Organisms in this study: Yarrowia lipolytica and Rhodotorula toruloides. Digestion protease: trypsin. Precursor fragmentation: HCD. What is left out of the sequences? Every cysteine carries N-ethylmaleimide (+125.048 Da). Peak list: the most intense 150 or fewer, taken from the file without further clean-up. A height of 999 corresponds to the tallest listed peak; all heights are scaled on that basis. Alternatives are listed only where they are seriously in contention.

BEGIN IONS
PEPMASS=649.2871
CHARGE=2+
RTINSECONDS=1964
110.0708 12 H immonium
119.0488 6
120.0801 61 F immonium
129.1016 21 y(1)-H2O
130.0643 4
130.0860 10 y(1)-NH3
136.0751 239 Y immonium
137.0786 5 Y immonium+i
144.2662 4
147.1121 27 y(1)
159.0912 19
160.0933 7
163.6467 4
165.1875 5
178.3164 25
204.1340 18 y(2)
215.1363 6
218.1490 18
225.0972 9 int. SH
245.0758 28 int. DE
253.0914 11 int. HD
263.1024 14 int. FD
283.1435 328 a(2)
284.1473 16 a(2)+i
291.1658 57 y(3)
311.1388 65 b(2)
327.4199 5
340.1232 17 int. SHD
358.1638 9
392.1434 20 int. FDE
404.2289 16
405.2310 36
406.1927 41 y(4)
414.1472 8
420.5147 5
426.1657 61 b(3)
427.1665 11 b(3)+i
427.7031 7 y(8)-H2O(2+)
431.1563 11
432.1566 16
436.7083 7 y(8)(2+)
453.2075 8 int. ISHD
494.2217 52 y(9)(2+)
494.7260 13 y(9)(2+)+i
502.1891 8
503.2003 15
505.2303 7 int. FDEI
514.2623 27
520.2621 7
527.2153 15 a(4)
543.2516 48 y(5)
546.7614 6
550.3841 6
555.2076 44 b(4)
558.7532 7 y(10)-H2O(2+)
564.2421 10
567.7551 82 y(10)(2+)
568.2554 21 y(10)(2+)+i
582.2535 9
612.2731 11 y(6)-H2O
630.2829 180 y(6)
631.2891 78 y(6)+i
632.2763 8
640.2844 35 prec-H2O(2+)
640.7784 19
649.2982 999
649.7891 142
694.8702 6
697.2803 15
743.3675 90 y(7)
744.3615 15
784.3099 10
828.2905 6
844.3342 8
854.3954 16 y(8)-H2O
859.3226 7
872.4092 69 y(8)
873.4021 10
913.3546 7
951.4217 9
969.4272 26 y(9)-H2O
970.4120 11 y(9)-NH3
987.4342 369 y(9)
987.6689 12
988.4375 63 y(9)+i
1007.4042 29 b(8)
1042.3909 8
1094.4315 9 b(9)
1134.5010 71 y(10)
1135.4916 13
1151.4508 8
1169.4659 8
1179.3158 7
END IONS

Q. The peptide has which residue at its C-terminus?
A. K = lysine.

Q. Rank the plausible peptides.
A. YFDEISHDSGK - confident

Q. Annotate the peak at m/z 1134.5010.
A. mz=1134.5010; ion=y(10); description=the last 10 residues (FDEISHDSGK), charge 1+

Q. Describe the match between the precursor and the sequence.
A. Against the calculated m/z of 649.2884, the error is -2.0 ppm.